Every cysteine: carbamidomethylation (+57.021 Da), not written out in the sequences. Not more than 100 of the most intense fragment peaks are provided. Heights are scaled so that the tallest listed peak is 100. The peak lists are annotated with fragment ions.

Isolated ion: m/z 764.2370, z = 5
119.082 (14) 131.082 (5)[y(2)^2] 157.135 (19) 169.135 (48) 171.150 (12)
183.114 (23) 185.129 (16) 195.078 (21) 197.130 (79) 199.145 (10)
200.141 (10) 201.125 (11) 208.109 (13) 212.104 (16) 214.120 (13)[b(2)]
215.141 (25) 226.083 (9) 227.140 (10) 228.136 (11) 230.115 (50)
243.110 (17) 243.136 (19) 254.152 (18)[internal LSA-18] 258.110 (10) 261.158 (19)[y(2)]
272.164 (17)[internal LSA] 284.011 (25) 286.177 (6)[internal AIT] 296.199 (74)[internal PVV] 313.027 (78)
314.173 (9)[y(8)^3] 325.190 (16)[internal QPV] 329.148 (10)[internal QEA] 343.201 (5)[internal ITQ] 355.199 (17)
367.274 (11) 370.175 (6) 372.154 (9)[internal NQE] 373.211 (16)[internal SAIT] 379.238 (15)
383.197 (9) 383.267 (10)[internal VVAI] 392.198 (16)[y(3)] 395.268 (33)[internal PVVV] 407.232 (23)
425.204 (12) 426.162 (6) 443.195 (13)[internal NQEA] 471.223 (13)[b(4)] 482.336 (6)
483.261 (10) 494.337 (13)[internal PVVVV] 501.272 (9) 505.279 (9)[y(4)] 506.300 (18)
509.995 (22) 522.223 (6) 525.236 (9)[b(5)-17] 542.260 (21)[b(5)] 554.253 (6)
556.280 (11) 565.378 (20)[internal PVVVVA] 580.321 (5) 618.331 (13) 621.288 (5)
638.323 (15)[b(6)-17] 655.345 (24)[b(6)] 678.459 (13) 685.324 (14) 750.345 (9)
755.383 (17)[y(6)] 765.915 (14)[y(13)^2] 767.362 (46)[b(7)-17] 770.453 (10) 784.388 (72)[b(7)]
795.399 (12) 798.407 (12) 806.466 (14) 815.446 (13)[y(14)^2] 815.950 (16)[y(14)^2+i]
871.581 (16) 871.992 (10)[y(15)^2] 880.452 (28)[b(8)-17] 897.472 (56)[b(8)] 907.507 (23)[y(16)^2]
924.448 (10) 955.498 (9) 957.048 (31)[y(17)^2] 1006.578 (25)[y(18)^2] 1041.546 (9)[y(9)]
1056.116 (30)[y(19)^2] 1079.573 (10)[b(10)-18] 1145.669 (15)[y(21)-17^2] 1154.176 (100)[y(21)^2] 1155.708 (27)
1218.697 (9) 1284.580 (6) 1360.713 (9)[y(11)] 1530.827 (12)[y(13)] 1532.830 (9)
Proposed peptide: VNQEALEILSAITQPVVVVAIVGLYRTGKSYLMNK (confidence 0.99)
Elemental formula: C173H290N44O50S; Monoisotopic mass: 3816.1223 Da; Precursor mass error: +6.9 ppm; Backbone bonds with an ion: 21 of 34; Protein: Guanylate-binding protein 5 (GBP5, Q96PP8); Location: 23-57; Measured neutral mass: 3816.149 Da; Order taken from the database: V1-N2, Q3-E4, L9-Q14, P15-V16, G23-L24, Y25-R26, G28-K29, S30-Y31, N34-K35

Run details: Species: Homo sapiens. Enzyme: trypsin. Fragmentation was carried out by HCD.